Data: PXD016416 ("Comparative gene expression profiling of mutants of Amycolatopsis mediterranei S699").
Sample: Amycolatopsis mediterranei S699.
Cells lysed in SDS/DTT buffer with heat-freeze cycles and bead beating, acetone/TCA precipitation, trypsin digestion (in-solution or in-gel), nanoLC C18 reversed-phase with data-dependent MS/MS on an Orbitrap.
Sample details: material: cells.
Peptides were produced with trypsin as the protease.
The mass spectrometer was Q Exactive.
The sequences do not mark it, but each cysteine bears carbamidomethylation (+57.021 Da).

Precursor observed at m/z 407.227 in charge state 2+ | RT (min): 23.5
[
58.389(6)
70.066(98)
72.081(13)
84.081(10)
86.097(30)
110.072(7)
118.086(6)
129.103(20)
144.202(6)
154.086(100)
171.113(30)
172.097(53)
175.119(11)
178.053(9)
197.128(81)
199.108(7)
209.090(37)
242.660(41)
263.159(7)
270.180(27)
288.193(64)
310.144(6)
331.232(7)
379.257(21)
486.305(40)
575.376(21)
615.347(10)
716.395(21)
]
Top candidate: PTEPITR
ID confidence: probable, 95%
Modified residues: none
Molecular formula: C35H60N10O12
Share of listed intensity explained: 32%
Bonds covered: 4 of 6
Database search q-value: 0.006
From protein: Dolichol-phosphate mannosyltransferase (RAM_40000, A0A9R0P513)
Organism: Amycolatopsis mediterranei
Precursor neutral mass: 812.439 Da
Assignments: 175.119 is y1 +R, 486.305 is y4 +PIT, 615.347 is y5 +E, 716.395 is y6 +T, 199.108 is b2 +PT, 310.144 is b3-H2O, 171.113 is a2, 70.066 is imm(P), 86.097 is imm(L/I)